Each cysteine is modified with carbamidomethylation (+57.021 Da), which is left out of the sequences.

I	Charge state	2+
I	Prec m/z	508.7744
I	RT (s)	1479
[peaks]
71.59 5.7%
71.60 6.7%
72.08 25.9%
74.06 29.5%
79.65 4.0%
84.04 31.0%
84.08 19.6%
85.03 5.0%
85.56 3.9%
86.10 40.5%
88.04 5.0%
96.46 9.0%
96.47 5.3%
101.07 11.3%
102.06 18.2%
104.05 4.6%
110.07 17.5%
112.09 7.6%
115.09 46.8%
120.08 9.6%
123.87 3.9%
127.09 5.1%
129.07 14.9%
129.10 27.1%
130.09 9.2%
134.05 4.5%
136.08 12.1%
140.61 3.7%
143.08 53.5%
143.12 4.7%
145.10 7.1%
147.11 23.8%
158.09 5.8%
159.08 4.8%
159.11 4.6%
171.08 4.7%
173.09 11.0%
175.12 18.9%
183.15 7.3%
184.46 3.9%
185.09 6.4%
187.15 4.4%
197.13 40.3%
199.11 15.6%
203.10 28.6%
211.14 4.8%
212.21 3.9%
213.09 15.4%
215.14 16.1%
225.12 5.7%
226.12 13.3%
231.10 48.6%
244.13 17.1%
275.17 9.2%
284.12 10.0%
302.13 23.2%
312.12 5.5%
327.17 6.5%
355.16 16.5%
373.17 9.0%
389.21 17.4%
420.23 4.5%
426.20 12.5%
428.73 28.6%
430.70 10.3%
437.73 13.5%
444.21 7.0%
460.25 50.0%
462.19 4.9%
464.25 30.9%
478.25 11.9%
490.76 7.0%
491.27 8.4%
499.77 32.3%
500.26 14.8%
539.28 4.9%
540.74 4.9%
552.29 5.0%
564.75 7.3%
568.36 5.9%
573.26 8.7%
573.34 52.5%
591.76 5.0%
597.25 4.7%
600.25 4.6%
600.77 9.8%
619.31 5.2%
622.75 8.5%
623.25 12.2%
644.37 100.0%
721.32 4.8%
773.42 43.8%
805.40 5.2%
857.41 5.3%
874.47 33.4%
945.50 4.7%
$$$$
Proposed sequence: AATEAIANGAK
Confidence: confident
Modifications: none; Molecular formula: C42H73N13O16; Mass error: +4.3 ppm; Intensity explained: 69%; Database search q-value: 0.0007; Protein match: Prx-14 (WBGene00281276, A0A2A6BH55); Protein's organism: Pristionchus pacificus; Neutral mass: 1015.534 Da
Fragment assignments: imm T (74.06), imm E-H2O (84.04), imm K-NH3 (84.08), imm L/I (86.10), internal GA-CO (101.07), imm E (102.06), a2 (115.09), internal GA (129.07), y1-H2O (129.10), y1-NH3 (130.09), b2 (143.08), internal AT-CO (145.10), y1 (147.11), internal AT (173.09), internal TE-CO (203.10), internal TE-H2O (213.09), b3-H2O (226.12), internal TE (231.10), b3 (244.13), y3 (275.17), internal ATE-H2O (284.12), internal ATE (302.13), b4-H2O (355.16), b4 (373.17), y4 (389.21), b5-H2O (426.20), y9-H2O²⁺ (428.73), y9²⁺ (437.73), b5 (444.21), y5 (460.25), y10-H2O²⁺ (464.25), precursor-H2O²⁺ (499.77), precursor-NH3²⁺ (500.26), b6-H2O (539.28), y6 (573.34), y7 (644.37), y8 (773.42), y9 (874.47), y10 (945.50)

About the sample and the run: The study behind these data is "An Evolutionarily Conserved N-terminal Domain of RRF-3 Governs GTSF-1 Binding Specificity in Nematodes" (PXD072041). Organisms in this study: Caenorhabditis briggsae and Pristionchus pacificus. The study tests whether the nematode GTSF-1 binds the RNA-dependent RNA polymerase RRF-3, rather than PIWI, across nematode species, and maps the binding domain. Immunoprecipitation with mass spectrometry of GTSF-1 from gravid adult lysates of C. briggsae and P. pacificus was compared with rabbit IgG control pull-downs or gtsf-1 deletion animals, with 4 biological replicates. Recorded for this sample: material: whole animals (gravid adults); genotype: wild type; treatment: IgG control (rabbit IgG); time: adult; extract: immunoprecipitation. The peptides come from proteins digested with trypsin. Spectra were acquired by HCD fragmentation; the instrument was Q Exactive Plus.